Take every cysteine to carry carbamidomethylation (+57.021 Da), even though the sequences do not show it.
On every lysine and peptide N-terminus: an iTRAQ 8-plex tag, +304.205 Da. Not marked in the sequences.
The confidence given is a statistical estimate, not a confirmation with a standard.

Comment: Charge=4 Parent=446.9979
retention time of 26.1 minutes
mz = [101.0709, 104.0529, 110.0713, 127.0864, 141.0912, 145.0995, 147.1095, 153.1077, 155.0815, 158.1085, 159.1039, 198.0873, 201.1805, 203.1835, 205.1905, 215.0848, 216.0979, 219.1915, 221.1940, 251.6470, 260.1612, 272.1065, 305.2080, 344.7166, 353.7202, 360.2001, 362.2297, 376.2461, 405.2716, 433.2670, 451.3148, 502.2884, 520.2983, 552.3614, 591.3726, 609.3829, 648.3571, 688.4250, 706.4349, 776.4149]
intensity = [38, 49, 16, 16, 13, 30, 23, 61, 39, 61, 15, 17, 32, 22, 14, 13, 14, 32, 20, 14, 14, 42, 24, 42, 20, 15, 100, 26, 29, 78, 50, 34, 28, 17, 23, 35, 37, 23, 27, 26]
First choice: GASQAGMTAPGTK (99%)
Formula: C61[13C]14H129N21[15N]2O24S | Calculated mass: 1783.9712 Da | Matched intensity: 62% | Protein match: Calponin (CNN1, A0A8C2R1S3) | Residues: 320-332 | Order taken from the database: A5-G6, M7-A9
Explained peaks: [(101.07, "Imm-Q"), (104.05, "Imm-M"), (127.09, "PG-CO internal"), (155.08, "PG internal"), (198.09, "SQ-H2O internal"), (216.10, "SQ internal"), (305.21, "tag ion"), (344.72, "y4-H2O++"), (353.72, "y4++"), (362.23, "b1"), (405.27, "a2"), (433.27, "b2"), (451.31, "y1"), (502.29, "b3-H2O"), (520.30, "b3"), (552.36, "y2"), (591.37, "y3-H2O"), (609.38, "y3"), (648.36, "b4"), (688.43, "y4-H2O"), (706.43, "y4"), (776.41, "b6")]

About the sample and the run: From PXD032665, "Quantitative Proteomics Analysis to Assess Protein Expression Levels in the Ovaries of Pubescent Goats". Sampled organism(s): Capra hircus. Experimental condition: strain: Anhui white goat; material: ovary; itraq mix: prepubertal and pubertal ovaries. The enzyme used for digestion was trypsin. Which instrument? Q Exactive HF.